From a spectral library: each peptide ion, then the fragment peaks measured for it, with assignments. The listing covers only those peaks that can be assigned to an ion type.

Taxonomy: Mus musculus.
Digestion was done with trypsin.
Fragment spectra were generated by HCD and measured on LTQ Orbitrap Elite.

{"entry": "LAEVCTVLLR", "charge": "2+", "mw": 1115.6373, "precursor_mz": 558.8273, "mz": [157.134, 173.093, 173.128, 175.119, 183.113, 185.129, 199.181, 201.087, 201.124, 211.109, 227.175, 229.118, 271.176, 286.120, 288.203, 300.156, 304.132, 314.171, 384.261, 401.287, 500.355, 601.403, 704.412, 803.480, 932.522, 1003.559], "abundance": [73, 6, 5, 34, 16, 81, 5, 18, 27, 4, 4, 12, 5, 6, 10, 7, 4, 38, 5, 21, 17, 22, 100, 63, 75, 36], "ion": ["a2", "internal AE-CO", "internal TV-CO", "y1", "internal TV-H2O", "b2", "internal LL-CO", "internal AE", "internal TV", "internal EV-H2O", "internal LL", "internal EV", "y2-NH3", "internal VCT-H2O", "y2", "internal AEV", "internal VCT", "b3", "y3-NH3", "y3", "y4", "y5", "y6", "y7", "y8", "y9"]}
Confidence in the match: 99%

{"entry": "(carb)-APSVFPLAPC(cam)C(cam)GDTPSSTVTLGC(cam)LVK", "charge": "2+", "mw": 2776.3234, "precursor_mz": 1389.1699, "mz": [129.102, 147.112, 167.080, 169.096, 183.148, 185.091, 211.143, 212.101, 218.057, 228.168, 245.127, 246.180, 258.088, 266.148, 281.123, 282.179, 284.159, 299.133, 331.141, 358.210, 359.262, 370.206, 380.190, 398.201, 418.119, 429.246, 431.226, 502.263, 519.292, 528.278, 545.267, 576.314, 590.165, 641.361, 689.397, 691.212, 790.444, 889.515, 976.443, 990.567, 1011.960, 1077.596, 1117.029, 1190.561, 1261.673, 1332.145, 1362.721, 1477.753, 1534.768, 1694.789, 1933.860, 1951.887, 2022.926, 2233.055], "abundance": [10, 8, 18, 7, 16, 19, 27, 5, 4, 5, 10, 10, 12, 58, 46, 39, 62, 10, 11, 13, 9, 4, 100, 38, 6, 35, 76, 14, 9, 10, 19, 58, 20, 42, 19, 10, 38, 10, 51, 8, 14, 8, 38, 17, 58, 22, 32, 5, 12, 9, 5, 95, 14, 17], "ion": ["y1-H2O", "y1", "internal PS-H2O", "internal AP", "internal PL-CO", "internal PS", "internal PL", "b2", "internal C(cam)G", "y2-H2O", "internal FP", "y2", "internal PC(cam)", "internal PSV-H2O", "b3-H2O", "internal PLA", "internal PSV", "b3", "internal LGC(cam)", "internal FPL", "y3", "a4", "b4-H2O", "b4", "internal PC(cam)C(cam)", "internal FPLA", "internal PSVF", "y4-NH3", "y4", "internal PSVFP", "b5", "y5", "internal PC(cam)C(cam)GD", "internal PSVFPL", "y6", "internal PC(cam)C(cam)GDT", "y7", "y8", "y18++", "y9", "y19++", "y10", "y21++", "y22++", "y12", "y25++", "y13", "y14", "y15", "y16", "y18-H2O", "y18", "y19", "y21"]}
Confidence in the match: 85%